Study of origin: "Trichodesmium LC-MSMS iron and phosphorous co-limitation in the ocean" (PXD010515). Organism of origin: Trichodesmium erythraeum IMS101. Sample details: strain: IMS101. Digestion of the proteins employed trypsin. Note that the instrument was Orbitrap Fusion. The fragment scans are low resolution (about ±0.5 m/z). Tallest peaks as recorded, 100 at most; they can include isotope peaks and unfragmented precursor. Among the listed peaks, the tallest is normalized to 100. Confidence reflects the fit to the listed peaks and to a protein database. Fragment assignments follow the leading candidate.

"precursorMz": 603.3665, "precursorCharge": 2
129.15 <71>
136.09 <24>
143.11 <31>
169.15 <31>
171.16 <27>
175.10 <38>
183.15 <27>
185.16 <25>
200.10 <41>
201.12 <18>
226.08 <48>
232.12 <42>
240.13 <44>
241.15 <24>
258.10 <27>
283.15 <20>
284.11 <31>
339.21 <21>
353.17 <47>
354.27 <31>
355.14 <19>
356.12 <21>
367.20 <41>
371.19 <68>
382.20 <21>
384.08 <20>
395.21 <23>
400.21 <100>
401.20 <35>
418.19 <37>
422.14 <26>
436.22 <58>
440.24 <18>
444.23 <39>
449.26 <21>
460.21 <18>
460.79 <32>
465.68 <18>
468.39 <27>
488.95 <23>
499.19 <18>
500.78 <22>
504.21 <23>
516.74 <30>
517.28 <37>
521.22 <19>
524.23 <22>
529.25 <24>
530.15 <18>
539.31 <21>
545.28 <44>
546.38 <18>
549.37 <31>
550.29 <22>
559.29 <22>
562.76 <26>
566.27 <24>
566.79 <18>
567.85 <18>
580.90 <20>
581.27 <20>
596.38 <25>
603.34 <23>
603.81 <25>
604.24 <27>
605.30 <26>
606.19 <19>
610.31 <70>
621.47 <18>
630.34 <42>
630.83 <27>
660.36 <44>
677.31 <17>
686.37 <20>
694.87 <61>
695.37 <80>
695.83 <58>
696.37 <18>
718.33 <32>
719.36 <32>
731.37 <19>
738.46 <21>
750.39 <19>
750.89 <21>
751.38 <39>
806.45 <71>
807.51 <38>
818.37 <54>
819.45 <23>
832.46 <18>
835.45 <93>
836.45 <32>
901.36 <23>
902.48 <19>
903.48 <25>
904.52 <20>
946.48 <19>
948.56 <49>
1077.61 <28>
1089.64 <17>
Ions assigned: y2 = 232.12, y4 = 400.21, y6 = 610.31, y7 = 738.46, y8 = 835.45, y8²⁺ = 418.19, y9 = 948.56, y10 = 1077.61, y10²⁺ = 539.31, b2 = 258.10, b3 = 371.19, b4 = 468.39, b5 = 596.38, b7 = 806.45, b8 = 903.48, y4-H2O = 382.20, b2-H2O = 240.13, b3-H2O = 353.17, a4 = 440.24, y4 iso1 = 401.20, b7 iso1 = 807.51, y8 iso1 = 836.45
Best match: KELPKPLPANV (99%)
Molecular formula: C56H96N14O15
Share of listed intensity explained: 30%
Source protein: ATP-dependent Clp protease proteolytic subunit (Tery_1246, Q116I1)
Location: 219-229
Neutral mass: 1204.718 Da
Order not shown by the fragments: P6-L7, N10-V11